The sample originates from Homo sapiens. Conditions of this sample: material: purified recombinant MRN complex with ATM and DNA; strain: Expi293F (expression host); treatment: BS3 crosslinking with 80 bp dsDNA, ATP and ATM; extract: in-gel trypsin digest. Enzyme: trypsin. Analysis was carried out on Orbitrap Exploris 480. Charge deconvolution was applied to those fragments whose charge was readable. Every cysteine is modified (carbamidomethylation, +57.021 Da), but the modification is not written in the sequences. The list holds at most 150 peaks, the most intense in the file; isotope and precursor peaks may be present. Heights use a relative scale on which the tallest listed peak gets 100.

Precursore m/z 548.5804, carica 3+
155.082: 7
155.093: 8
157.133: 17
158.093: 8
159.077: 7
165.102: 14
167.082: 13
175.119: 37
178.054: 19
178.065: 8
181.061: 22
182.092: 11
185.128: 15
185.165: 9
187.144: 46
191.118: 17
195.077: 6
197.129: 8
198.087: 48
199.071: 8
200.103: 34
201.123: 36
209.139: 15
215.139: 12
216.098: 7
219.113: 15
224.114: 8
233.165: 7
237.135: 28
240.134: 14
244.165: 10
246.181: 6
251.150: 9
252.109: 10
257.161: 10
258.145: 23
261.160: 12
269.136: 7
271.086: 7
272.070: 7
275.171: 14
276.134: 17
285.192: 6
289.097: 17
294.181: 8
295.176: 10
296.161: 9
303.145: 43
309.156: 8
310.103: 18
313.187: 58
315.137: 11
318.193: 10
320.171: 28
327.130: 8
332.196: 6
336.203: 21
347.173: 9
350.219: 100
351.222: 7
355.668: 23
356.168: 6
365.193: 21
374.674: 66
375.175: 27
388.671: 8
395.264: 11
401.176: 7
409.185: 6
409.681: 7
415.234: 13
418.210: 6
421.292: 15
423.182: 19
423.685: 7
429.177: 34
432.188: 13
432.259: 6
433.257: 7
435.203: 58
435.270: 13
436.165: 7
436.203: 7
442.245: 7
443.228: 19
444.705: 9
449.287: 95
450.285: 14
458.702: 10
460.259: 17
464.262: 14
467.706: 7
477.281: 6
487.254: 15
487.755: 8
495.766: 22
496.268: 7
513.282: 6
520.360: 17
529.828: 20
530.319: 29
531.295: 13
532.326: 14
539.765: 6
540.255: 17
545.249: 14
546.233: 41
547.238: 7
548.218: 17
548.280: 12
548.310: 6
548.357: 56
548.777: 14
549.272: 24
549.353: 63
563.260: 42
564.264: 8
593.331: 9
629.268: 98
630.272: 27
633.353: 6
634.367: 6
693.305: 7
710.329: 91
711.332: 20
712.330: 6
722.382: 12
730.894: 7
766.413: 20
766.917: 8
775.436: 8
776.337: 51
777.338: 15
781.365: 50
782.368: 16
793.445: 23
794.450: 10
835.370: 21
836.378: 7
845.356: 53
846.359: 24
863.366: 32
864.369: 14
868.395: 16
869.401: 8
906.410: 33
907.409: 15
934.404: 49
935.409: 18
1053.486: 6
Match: YRPN[-17.0265]DFSAFQCQK
Match probability: 70%
Could also be: none of these (prob. 30%)
Neutral mass: 1642.719 Da
Fragment assignments: 629.27: b5, 710.33: y5, 435.20: y3, 845.36: b7-H2O, 776.34: b6, 781.37: y6, 934.40: b8, 303.15: b2-NH3, 563.26: y4, 546.23: y4-NH3, 906.41: a8, 863.37: b7, 320.17: b2, 630.27: b5 isotope, 846.36: b7-H2O isotope, 258.15: y2-NH3, 355.67: y5^2, 835.37: a7, 711.33: y5 isotope, 423.18: b7-H2O^2, 310.10: PN[-17.0265]D internal, 935.41: b8 isotope, 782.37: y6 isotope, 868.40: y7, 777.34: b6 isotope, 907.41: a8 isotope, 545.25: y4-H2O, 275.17: y2, 864.37: b7 isotope, 432.19: b7^2, 315.14: b5^2, 257.16: y2-H2O, 458.70: b8-H2O^2, 347.17: AFQ internal, 869.40: y7 isotope, 564.26: y4 isotope, 388.67: b6^2, 836.38: a7 isotope, 436.17: FQC internal, 467.71: b8^2, 547.24: y4-NH3 isotope, 436.20: y3 isotope, 693.31: y5-NH3, 423.69: b7-H2O^2 isotope, 712.33: y5 2nd isotope, 356.17: y5^2 isotope